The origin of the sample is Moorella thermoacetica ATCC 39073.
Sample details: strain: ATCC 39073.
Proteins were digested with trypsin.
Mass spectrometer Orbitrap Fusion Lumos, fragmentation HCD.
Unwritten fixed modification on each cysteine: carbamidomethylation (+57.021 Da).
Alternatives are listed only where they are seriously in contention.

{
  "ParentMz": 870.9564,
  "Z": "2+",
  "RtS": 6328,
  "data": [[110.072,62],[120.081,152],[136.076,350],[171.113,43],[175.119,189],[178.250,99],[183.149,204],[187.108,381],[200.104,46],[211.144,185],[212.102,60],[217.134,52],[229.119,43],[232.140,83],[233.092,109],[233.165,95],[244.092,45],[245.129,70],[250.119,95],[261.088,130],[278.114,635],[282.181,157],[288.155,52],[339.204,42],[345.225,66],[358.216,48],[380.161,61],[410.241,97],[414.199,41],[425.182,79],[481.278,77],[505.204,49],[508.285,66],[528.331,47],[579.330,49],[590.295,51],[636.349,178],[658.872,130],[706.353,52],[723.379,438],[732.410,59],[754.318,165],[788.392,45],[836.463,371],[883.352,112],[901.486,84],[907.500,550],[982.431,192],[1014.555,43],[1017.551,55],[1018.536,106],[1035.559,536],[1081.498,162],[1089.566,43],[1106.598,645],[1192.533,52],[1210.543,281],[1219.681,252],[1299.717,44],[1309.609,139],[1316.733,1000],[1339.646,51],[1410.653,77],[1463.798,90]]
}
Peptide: YNFPLAQALSGAYLGR - 99%
Matched intensity: 74% | Cleavages seen: 14 of 15 | Protein: Hydroxyneurosporene synthase (CrtC) (Moth_1148, Q2RJC7) | Protein's organism: Moorella thermoacetica
Peak labels: imm F (120.081), imm Y (136.076), int LG (171.113), y(1) (175.119), int PL-CO (183.149), int AQ (200.104), int PL (211.144), int FP-CO (217.134), y(2) (232.140), int FP (245.129), a(2) (250.119), b(2)-NH3 (261.088), b(2) (278.114), int PLA (282.181), y(3) (345.225), int PLAQ (410.241), b(3) (425.182), int PLAQA (481.278), b(4)-NH3 (505.204), y(4) (508.285), y(5) (579.330), y(6) (636.349), y(13)++ (658.872), b(6) (706.353), y(7) (723.379), y(14)++ (732.410), y(8) (836.463), y(9) (907.500), y(10)-H2O (1017.551), b(9) (1018.536), y(10) (1035.559), y(11)-NH3 (1089.566), y(11) (1106.598), y(12) (1219.681), y(13)-NH3 (1299.717), y(13) (1316.733), y(14) (1463.798)
Probably co-isolated: GTATTVEVVEGMEFDR, charge 2, m/z 870.91; its peaks: y(6) (754.318), y(8) (982.431), y(9) (1081.498), y(10) (1210.543), y(11) (1309.609), y(12) (1410.653)